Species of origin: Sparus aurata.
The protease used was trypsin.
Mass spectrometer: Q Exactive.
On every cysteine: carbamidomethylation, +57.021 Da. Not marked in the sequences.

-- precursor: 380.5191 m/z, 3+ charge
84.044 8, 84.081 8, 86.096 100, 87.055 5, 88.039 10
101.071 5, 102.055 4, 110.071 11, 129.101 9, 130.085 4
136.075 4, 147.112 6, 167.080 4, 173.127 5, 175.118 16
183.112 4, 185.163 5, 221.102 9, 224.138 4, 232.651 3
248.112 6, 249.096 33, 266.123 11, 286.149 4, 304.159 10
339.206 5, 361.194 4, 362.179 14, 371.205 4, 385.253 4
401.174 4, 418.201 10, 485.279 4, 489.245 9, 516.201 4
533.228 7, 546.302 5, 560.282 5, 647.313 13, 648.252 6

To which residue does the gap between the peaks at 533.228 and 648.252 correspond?
The step is 115.024; aspartate (D) has residue mass 115.027 and matches it.

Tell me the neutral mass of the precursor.
Neutral mass: 1138.535 Da; formula: (m/z − 1.00728) × 3.

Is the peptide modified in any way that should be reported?
No, none to report.

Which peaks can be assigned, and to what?
y1 175.118
y2 304.159
y3 418.201
y4 533.228
y5 648.252
b2 266.123
y2-H2O 286.149
y3-NH3 401.174
y4-NH3 516.201
b2-H2O 248.112
b2-NH3 249.096
b3-H2O 361.194
b3-NH3 362.179
a1 101.071
immonium E-H2O 84.044
immonium L/I 86.096
immonium N 87.055
immonium D 88.039
immonium E 102.055
immonium H 110.071

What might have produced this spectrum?
QHLLDDNER
Probability correct: 99%

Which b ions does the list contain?
b2.

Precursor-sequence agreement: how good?
Referenced to the computed m/z of 380.5195, the error is -1.1 ppm.